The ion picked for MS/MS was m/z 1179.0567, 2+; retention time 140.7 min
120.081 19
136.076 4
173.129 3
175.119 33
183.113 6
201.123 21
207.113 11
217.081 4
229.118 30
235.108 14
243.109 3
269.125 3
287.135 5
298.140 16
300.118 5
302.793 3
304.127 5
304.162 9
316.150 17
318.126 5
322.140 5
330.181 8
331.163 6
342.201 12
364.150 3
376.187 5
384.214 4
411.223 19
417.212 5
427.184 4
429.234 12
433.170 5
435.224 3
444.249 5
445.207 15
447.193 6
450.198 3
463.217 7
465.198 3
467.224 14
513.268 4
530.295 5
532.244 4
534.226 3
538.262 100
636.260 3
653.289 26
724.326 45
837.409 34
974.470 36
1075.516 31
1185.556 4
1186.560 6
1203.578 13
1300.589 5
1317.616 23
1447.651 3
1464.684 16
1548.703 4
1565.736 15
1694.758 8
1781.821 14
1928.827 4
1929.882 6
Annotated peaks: 120.081 [immonium F]; 136.076 [immonium Y]; 175.119 [y1]; 201.123 [a2]; 207.113 [int SF-CO]; 217.081 [int SE]; 229.118 [b2]; 235.108 [int SF]; 243.109 [int NQ]; 287.135 [y2-NH3]; 298.140 [int DLS-H2O]; 304.127 [int SFS-H2O]; 304.162 [y2]; 316.150 [int DLS]; 322.140 [int SFS]; 342.201 [b3]; 364.150 [int FSE]; 411.223 [b4-H2O]; 429.234 [b4]; 435.224 [int LSFS]; 450.198 [y3-NH3]; 463.217 [int DLSF]; 465.198 [int FSET]; 467.224 [y3]; 538.262 [y4]; 636.260 [y5-NH3]; 653.289 [y5]; 724.326 [y6]; 837.409 [y7]; 974.470 [y8]; 1075.516 [y9]; 1185.556 [y10-H2O]; 1203.578 [y10]; 1300.589 [y11-NH3]; 1317.616 [y11]; 1447.651 [y12-NH3]; 1464.684 [y12]; 1548.703 [y13-NH3]; 1565.736 [y13]; 1781.821 [y15]
Peptide: LDLSFSETFNQTHLADAYER
Probability correct: 99%
Formula: C104H153N27O36; Monoisotopic mass: 2356.0972 Da; Mass error: +0.7 ppm; Explained intensity: 83%; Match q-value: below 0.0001; Species: Proteus mirabilis; Stretches of unproven order: L1-D2, S6-E7

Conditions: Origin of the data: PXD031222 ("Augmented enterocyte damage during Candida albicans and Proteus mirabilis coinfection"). The study covers Candida albicans and Proteus mirabilis HI4320. The sample: strain: HI4320; medium: KBM cell culture medium; treatment: none (unconditioned medium); time: 5 h. The digest was prepared with trypsin. MS instrument: Q Exactive HF.